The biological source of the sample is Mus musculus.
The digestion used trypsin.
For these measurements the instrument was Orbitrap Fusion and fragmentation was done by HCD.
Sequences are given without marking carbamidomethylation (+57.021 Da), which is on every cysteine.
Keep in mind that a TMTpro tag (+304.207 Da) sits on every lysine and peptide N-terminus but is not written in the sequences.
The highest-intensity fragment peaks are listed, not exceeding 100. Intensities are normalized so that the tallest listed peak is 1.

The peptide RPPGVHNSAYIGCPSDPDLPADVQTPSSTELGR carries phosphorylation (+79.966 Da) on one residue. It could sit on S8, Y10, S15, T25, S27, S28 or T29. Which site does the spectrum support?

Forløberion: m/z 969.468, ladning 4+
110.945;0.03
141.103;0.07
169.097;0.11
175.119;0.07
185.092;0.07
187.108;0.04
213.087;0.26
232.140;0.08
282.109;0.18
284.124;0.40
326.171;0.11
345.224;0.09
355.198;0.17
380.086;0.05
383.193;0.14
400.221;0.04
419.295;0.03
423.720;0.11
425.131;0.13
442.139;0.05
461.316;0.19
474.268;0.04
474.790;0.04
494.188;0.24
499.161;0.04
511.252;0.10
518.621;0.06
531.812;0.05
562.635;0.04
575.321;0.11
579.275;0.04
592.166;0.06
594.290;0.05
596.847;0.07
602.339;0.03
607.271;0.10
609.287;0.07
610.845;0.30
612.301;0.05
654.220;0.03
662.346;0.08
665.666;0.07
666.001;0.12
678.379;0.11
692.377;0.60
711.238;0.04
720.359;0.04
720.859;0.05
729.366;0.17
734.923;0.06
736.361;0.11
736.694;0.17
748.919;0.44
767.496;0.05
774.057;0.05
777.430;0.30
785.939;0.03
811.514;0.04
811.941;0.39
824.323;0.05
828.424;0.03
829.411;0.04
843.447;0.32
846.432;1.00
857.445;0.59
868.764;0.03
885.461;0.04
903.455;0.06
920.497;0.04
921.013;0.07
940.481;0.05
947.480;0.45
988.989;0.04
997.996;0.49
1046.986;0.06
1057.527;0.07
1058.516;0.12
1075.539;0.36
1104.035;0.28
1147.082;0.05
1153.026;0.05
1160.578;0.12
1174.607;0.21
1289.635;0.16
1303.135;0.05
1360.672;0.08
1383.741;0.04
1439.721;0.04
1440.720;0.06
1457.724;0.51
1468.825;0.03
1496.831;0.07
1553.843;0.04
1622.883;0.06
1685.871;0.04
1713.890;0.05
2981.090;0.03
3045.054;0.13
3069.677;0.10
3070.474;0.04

The modification lies on S15, hence RPPGVHNSAYIGCPS(ph)DPDLPADVQTPSSTELGR. For b(10)^2 at 692.377, b(11)^2 at 748.919 and b(13)^2 at 857.445, S15 gives a match and placement on Y10 gives none. Judged by b(10)^2 at 692.377, b(11)^2 at 748.919 and b(13)^2 at 857.445, the fit is to S15 and not to S8. Ion(s) y(9) at 947.480, y(10) at 1075.539 and y(14) at 1457.724: match for S15, no match for T25.

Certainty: 0.99
Peaks accounted for:
internal-PA-28: 141.10
internal-PA: 169.10
y(1): 175.12
internal-PS: 185.09
internal-DP: 213.09
y(2): 232.14
internal-PAD: 284.12
internal-PDL: 326.17
y(3): 345.22
internal-PS(ph)D: 380.09
internal-PADV: 383.19
y(8)^2: 423.72
b(1): 461.32
y(4): 474.27
b(6)^2: 474.79
internal-PADVQ: 511.25
b(12)^3: 518.62
b(7)^2: 531.81
y(5): 575.32
internal-PS(ph)DPD: 592.17
internal-PDLPAD: 609.29
b(9)^2: 610.85
internal-PADVQT: 612.30
y(6): 662.35
b(10)^2: 692.38
y(14)-18^2: 720.36
y(14)-17^2: 720.86
y(14)^2: 729.37
b(11)^2: 748.92
b(12)^2: 777.43
b(5): 811.51
y(8)-18: 828.42
y(8)-17: 829.41
y(8): 846.43
b(13)^2: 857.45
b(15)-98^2: 940.48
y(9): 947.48
b(16)-98^2: 998.00
b(16)^2: 1046.99
y(10)-18: 1057.53
y(10)-17: 1058.52
y(10): 1075.54
b(18)-98^2: 1104.04
b(18)^2: 1153.03
b(19)-98^2: 1160.58
y(11): 1174.61
y(12): 1289.64
y(13): 1360.67
b(10): 1383.74
y(14)-18: 1439.72
y(14)-18 M+1: 1440.72
y(14): 1457.72
b(11): 1496.83
b(12): 1553.84
b(13): 1713.89